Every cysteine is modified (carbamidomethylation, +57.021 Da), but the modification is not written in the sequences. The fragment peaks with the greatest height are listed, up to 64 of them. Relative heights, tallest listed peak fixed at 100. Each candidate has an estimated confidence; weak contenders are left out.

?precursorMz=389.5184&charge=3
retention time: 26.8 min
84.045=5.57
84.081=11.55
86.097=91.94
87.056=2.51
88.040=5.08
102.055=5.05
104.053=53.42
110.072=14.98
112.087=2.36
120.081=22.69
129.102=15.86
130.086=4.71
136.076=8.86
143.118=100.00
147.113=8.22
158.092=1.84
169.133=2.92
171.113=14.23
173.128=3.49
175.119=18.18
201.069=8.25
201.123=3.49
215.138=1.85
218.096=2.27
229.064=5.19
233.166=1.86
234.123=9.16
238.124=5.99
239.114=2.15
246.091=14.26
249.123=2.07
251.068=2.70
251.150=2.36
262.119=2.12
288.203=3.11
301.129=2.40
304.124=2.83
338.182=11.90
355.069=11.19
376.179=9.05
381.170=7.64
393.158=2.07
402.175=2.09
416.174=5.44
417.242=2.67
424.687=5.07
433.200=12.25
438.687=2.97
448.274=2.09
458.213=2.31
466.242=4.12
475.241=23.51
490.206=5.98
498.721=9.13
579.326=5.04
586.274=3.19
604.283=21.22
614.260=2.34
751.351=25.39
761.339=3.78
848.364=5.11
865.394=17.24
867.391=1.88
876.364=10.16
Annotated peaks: 175.119 = y1 +R, 338.182 = y2 +Y, 475.241 = y3 +H, 238.124 = y3^2, 604.283 = y4 +E, 751.351 = y5 +F, 376.179 = y5^2, 865.394 = y6 +N, 433.200 = y6^2, 498.721 = y7^2 +M, 171.113 = b2 +GL, 158.092 = y1-17, 458.213 = y3-17, 586.274 = y4-18, 848.364 = y6-17, 424.687 = y6-17^2, 490.206 = y7-17^2, 143.118 = a2, 218.096 = internal MN-28, 234.123 = internal NF-28, 246.091 = internal MN, 262.119 = internal NF, 301.129 = internal HY, 393.158 = internal MNF, 84.045 = E-18 immonium, 86.097 = L/I immonium, 87.056 = N immonium, 102.055 = E immonium, 104.053 = M immonium, 110.072 = H immonium, 112.087 = R-17 immonium, 120.081 = F immonium, 136.076 = Y immonium
Proposed peptide: GLMNFEHYR (confidence 0.99)
PTMs: none; Elemental formula: C52H75N15O14S; Calculated mass: 1165.5339 Da; Precursor error: -0.4 ppm; Matched intensity: 78%; Bond coverage: 7 of 8; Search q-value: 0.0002; Measured neutral mass: 1165.533 Da; Order not shown by the fragments: G1-L2

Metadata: The sample is from Pocillopora acuta. Recorded for this sample: material: whole larvae (pool of 10); time: stage 4 settler. Proteolysis: trypsin. Note that the data were acquired on Q Exactive HF with HCD fragmentation.